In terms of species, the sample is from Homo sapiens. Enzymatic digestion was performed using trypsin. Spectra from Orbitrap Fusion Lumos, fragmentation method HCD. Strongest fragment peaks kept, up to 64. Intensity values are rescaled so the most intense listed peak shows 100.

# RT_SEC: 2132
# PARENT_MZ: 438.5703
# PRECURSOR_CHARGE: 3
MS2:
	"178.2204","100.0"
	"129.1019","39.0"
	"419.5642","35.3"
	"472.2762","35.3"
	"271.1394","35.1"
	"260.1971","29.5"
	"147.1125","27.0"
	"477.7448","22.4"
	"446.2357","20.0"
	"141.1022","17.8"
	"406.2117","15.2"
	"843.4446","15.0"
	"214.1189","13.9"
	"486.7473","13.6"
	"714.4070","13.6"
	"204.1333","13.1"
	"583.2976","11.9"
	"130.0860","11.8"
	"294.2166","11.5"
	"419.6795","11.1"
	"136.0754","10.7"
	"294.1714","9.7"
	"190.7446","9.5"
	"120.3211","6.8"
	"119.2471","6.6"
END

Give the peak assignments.
147.1125: y1+ +K, 204.1333: y2+ +G, 446.2357: y4+ +NQ, 583.2976: y5+ +H, 843.4446: y7+ +FL, 486.7473: y8++ +E, 129.1019: y1-H2O+, 130.0860: y1-NH3+, 477.7448: y8-H2O++

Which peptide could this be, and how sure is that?
VK[GG]EFLHNQGK - near certain